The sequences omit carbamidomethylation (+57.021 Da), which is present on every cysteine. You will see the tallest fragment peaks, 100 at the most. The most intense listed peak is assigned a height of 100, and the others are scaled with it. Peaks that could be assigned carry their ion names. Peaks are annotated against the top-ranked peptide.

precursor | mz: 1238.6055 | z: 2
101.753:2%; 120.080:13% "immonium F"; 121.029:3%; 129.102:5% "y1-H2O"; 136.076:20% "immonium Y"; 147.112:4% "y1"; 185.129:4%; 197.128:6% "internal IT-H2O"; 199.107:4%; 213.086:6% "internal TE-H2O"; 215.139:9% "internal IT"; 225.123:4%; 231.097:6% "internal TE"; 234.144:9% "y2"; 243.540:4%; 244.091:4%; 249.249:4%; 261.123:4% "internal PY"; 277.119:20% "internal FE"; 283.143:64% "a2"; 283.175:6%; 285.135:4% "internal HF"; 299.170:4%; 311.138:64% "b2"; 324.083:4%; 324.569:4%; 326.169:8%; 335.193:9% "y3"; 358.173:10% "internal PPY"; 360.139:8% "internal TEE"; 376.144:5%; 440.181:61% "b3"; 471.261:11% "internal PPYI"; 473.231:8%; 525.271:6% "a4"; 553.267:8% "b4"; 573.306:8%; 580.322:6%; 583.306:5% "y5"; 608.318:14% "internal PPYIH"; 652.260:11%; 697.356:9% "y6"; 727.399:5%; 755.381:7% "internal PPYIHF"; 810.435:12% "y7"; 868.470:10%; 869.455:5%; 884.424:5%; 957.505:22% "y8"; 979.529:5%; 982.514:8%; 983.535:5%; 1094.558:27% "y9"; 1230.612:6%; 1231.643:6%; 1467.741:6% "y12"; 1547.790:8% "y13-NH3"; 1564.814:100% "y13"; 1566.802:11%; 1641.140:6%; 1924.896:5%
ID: YFEITEEPPYIHFLNTFTSK
Estimated probability: 0.99
PTMs: none; Explained intensity: 76%; Bonds covered: 13 of 19; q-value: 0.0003; Stretches of unproven order: Y1-F2, T5-E7, P9-I11, T16-F17

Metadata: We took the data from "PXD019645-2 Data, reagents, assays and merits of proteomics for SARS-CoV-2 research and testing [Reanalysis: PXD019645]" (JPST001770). The digesting enzyme was trypsin. The data come from Orbitrap Fusion Lumos.